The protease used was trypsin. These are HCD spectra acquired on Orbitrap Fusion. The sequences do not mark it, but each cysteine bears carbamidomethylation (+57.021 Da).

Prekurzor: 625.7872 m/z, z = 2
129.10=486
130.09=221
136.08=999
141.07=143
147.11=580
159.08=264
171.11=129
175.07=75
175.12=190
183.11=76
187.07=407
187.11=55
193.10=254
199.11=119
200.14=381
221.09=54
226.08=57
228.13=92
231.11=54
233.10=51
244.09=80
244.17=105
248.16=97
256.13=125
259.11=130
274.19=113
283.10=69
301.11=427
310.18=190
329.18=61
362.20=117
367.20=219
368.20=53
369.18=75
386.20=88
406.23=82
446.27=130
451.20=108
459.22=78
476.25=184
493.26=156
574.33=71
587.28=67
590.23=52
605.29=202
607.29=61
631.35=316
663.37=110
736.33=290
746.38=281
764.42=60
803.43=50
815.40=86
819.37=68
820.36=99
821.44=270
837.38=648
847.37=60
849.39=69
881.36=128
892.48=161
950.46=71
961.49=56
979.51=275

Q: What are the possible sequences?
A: GENITMENNTK
Confidence: very high

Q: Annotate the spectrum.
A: 129.10 = y1-H2O | 130.09 = y1-NH3 | 147.11 = y1 | 159.08 = a2 | 187.07 = b2 | 248.16 = y2 | 283.10 = b3-H2O | 301.11 = b3 | 329.18 = internal-NIT | 362.20 = y3 | 459.22 = y4-NH3 | 476.25 = y4 | 587.28 = y5-H2O | 605.29 = y5 | 736.33 = y6 | 819.37 = y7-H2O | 820.36 = y7-NH3 | 837.38 = y7 | 950.46 = y8

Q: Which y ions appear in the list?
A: y1, y2, y3, y4, y5, y6, y7 and y8.